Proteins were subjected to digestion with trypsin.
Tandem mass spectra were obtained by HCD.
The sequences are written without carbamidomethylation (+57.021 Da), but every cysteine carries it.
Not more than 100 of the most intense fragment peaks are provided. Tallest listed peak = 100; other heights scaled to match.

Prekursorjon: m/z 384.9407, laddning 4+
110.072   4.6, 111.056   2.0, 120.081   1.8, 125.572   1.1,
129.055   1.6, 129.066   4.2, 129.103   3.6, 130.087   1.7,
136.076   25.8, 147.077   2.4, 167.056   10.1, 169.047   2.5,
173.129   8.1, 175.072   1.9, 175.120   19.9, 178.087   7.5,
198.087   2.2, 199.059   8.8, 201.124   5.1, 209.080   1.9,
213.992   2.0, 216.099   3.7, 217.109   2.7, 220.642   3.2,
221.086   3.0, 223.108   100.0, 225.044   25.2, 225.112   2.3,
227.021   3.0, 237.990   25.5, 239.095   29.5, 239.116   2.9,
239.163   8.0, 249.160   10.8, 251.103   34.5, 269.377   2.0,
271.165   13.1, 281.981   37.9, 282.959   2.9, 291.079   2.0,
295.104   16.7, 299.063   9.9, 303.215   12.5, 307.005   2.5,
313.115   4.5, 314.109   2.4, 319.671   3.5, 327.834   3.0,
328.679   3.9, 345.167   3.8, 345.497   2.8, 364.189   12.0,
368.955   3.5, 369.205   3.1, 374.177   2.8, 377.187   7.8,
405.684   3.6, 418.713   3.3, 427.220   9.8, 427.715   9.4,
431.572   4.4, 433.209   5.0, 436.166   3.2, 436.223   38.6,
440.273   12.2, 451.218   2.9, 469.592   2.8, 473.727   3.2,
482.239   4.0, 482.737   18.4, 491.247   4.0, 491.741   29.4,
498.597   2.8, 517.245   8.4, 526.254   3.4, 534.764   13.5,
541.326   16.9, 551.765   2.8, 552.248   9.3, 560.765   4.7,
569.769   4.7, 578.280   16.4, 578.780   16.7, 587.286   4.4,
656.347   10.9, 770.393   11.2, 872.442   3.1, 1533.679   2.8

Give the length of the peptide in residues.
Residue count: 13.

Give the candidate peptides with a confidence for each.
SYISSQTNDTHKR (very high)

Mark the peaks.
- y1, 175.120
- y2, 303.215
- y3, 440.273
- y3^2, 220.642
- y4, 541.326
- y4^2, 271.165
- y5, 656.347
- y5^2, 328.679
- y6, 770.393
- y7^2, 436.223
- y10^2, 587.286
- b2, 251.103
- b3, 364.189
- b4, 451.218
- y5-H2O^2, 319.671
- y6-NH3^2, 377.187
- y7-H2O^2, 427.220
- y7-NH3^2, 427.715
- y8-H2O^2, 491.247
- y8-NH3^2, 491.741
- y9-H2O^2, 534.764
- y10-H2O^2, 578.280
- y10-NH3^2, 578.780
- b4-H2O, 433.209
- a2, 223.108
- int SS-CO, 147.077
- int IS-CO, 173.129
- int SS, 175.072
- int SQ-H2O, 198.087
- int IS, 201.124
- int SQ, 216.099
- int TH, 239.116
- int DTHK, 482.239
- imm H, 110.072
- imm Y, 136.076

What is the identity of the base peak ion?
The peak at m/z 223.108 is the ion a2, which here means the first 2 residues (SY), charge 1+, minus CO.

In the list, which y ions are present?
y1, y2, y3, y4, y5, y6, y7 and y10.

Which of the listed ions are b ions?
b2, b3 and b4.

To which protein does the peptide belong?
Glycophorin-A (GYPA, P02724), residues 38 to 50.